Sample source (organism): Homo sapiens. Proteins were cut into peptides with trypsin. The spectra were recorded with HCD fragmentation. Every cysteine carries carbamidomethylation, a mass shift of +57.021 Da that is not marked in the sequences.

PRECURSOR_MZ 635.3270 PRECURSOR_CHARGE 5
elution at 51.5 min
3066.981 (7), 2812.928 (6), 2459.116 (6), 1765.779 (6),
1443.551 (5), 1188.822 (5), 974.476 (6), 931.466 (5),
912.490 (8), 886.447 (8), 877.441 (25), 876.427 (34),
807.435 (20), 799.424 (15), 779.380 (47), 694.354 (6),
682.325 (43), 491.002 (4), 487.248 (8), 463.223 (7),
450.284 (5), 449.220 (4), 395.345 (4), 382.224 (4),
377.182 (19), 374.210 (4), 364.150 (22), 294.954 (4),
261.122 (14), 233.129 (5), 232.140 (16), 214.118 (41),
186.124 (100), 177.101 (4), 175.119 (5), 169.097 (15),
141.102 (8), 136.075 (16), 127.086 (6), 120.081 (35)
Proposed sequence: NVYPPRGFPPYLPPRPGFFPPPPHSEGR
ID confidence: 0.90
Modified residues: none
Formula: C153H214N40O35
Precursor mass error: -6.6 ppm
Intensity explained: 70%
Neutral mass: 3171.599 Da
Annotated peaks: 175.119 is y1 | 232.140 is y2 | 682.325 is y6 | 779.380 is y7 | 876.427 is y8 | 487.248 is y9²⁺ | 886.447 is y16²⁺ | 214.118 is b2 | 377.182 is b3 | 931.466 is b8 | 877.441 is y16-H2O²⁺ | 186.124 is a2 | 233.129 is int YP-CO | 261.122 is int YP | 449.220 is int PGFF | 120.081 is imm F | 136.075 is imm Y